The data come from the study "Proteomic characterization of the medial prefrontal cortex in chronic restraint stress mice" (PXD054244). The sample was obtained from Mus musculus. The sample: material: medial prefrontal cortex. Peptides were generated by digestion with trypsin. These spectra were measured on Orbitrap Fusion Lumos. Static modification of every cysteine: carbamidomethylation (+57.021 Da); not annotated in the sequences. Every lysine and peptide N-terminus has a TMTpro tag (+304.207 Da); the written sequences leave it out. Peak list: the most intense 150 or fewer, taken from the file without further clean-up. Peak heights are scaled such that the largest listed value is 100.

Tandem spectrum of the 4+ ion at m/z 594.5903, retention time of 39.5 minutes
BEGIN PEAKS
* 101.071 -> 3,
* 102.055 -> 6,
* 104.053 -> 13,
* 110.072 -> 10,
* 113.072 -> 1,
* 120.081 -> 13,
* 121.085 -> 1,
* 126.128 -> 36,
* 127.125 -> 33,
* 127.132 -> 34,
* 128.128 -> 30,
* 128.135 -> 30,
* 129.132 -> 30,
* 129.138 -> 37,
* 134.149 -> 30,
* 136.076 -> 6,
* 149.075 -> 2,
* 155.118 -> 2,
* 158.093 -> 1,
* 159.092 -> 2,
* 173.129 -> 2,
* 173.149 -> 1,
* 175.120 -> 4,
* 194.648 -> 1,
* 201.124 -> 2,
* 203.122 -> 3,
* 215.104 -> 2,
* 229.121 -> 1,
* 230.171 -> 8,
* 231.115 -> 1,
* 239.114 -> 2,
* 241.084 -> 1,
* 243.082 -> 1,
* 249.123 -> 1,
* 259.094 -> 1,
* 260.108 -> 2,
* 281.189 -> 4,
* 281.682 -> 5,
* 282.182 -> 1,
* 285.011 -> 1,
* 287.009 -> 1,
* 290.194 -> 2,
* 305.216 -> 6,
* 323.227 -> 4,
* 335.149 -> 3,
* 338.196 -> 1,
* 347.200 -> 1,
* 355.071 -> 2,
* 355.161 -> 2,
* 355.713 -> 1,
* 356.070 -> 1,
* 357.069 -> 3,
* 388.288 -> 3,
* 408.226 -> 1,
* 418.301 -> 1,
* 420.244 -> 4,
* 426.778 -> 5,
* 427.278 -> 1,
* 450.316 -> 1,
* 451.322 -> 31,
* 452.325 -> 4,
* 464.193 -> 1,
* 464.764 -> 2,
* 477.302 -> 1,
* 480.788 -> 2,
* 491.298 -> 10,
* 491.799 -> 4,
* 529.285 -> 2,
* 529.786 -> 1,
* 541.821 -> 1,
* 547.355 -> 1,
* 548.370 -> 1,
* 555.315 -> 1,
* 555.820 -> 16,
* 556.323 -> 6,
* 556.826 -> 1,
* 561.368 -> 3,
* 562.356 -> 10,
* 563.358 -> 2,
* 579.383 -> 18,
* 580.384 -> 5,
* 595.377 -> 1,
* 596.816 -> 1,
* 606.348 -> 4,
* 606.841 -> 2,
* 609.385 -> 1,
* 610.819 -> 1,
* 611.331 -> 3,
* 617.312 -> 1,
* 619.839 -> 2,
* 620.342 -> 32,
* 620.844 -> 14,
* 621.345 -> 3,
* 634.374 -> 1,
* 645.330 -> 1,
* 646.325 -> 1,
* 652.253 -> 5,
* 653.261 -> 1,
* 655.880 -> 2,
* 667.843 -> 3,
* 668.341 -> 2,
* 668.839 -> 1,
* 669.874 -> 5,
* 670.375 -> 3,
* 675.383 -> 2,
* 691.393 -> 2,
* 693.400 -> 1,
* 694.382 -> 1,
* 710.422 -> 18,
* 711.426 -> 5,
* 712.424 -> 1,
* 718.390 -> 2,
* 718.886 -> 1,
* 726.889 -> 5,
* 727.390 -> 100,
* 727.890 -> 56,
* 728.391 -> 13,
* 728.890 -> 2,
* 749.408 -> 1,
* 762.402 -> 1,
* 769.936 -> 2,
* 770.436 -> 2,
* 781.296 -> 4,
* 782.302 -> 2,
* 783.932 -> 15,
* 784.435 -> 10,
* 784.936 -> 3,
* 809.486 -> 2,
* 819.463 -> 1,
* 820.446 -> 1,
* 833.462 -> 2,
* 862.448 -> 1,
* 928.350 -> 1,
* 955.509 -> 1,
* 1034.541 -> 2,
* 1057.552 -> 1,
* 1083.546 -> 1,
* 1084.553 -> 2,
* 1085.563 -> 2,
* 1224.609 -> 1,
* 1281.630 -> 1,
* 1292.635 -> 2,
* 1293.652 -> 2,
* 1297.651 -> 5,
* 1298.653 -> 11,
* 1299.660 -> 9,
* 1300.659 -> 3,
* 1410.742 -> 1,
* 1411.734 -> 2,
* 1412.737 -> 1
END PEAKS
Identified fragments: y1 = 451.32, y2 = 579.38, y2^2+ = 290.19, y3 = 710.42, y3^2+ = 355.71, y4 = 809.49, y10^2+ = 762.40, b1 = 420.24, b2^2+ = 426.78, b3^2+ = 491.30, b4^2+ = 555.82, b5^2+ = 620.34, b6^2+ = 669.87, b7^2+ = 727.39, b8^2+ = 783.93, b9^2+ = 833.46, y2-H2O = 561.37, y2-NH3 = 562.36, y2-NH3^2+ = 281.68, y3-NH3 = 693.40, y3-NH3^2+ = 347.20, b5-H2O^2+ = 611.33, b7-H2O^2+ = 718.39, int. EV-CO = 201.12, int. VM-CO = 203.12, int. VD = 215.10, int. EV = 229.12, int. VM = 231.12, int. EE-H2O = 241.08, int. EE = 259.09, int. MQ = 260.11, int. KEE = 691.39, int. KEEE = 820.45, Q immonium = 101.07, E immonium = 102.06, M immonium = 104.05, tag ion = 305.22, tag reporter = 126.13, tag reporter = 127.13, tag reporter = 127.13, tag reporter = 128.13, tag reporter = 128.14, tag reporter = 129.13, tag reporter = 129.14, tag reporter = 134.15, y2-NH3^2+ isotope = 282.18, b2^2+ isotope = 427.28, y1 isotope = 452.33, b3^2+ isotope = 491.80, b4^2+ isotope = 556.32, b4^2+ 2nd isotope = 556.83, y2-NH3 isotope = 563.36, y2 isotope = 580.38, b5^2+ isotope = 620.84, b5^2+ 2nd isotope = 621.35, b6^2+ isotope = 670.38, y3 isotope = 711.43, y3 2nd isotope = 712.42, b7-H2O^2+ isotope = 718.89, b7^2+ isotope = 727.89, b7^2+ 2nd isotope = 728.39, b7^2+ 3rd isotope = 728.89, b8^2+ isotope = 784.44, b8^2+ 2nd isotope = 784.94
Peptide matches:
1. DKEEEVDLVMQK [0.99]
Formula: C85[13C]21H178N18[15N]6O33S | Cleavages seen: 11 of 11 | Protein: Serine/threonine-protein kinase MRCK alpha (Cdc42bpa, Q3UU96) | Position in protein: 602-613 | Stretches of unproven order: none